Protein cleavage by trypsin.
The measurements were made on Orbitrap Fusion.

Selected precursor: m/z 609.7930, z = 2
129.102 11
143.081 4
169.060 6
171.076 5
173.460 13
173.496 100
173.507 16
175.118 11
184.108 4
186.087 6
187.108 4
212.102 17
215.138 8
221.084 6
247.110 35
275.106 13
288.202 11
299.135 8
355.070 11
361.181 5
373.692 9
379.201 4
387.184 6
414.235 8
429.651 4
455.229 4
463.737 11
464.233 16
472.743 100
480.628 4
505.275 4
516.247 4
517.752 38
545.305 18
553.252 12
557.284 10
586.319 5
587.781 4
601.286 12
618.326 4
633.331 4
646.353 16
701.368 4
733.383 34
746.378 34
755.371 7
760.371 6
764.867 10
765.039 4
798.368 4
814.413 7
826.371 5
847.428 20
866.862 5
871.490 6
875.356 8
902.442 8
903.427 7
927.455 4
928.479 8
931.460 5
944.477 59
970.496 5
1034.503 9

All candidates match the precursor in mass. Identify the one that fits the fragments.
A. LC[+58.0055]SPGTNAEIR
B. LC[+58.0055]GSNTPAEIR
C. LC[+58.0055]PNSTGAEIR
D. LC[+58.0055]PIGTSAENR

C
Matches (b and y ions) = 6 for A, 6 for B, 10 for C and 6 for D.

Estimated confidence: high
Ion assignments:
472.743: y9^2
944.477: y9
247.110: a2
733.383: y7
847.428: y8
545.305: y5
212.102: int PN
464.233: y9-NH3^2
646.353: y6
275.106: b2
601.286: precursor-NH3^2
553.252: y10^2
288.202: y2
463.737: y9-H2O^2
175.118: y1
299.135: int PNS
184.108: int PN-CO
927.455: y9-NH3